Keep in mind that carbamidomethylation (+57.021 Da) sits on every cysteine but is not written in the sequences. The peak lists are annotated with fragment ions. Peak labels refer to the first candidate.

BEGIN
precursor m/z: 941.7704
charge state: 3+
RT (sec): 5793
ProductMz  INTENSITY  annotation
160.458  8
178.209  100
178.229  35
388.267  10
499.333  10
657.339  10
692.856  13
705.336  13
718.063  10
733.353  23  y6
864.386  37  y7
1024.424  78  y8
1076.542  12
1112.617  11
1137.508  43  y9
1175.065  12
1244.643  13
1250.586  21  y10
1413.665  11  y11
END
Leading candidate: QITK(gg)EDFATFDYILCMDESNLR (fairly high)
Modifications: a diglycine remnant of ubiquitin on K4; Formula: C122H187N31O42S2; Calculated monoisotopic mass: 2822.2891 Da; Share of listed intensity explained: 45%; Cleavages seen: 6 of 21; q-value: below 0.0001; Species: Homo sapiens; Observed mass: 2822.289 Da; Order not fixed by the main ion series: Q1-D11, D17-R22

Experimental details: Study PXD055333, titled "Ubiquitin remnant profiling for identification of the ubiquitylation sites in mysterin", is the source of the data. The sample analysed here came from Homo sapiens. Experimental condition: strain: HEK293T; material: cells; genotype: mysterin wild type overexpression; extract: K-ε-GG ubiquitin remnant peptide enrichment. Proteolysis was carried out with trypsin. Run on Orbitrap Fusion Lumos, fragmented with HCD.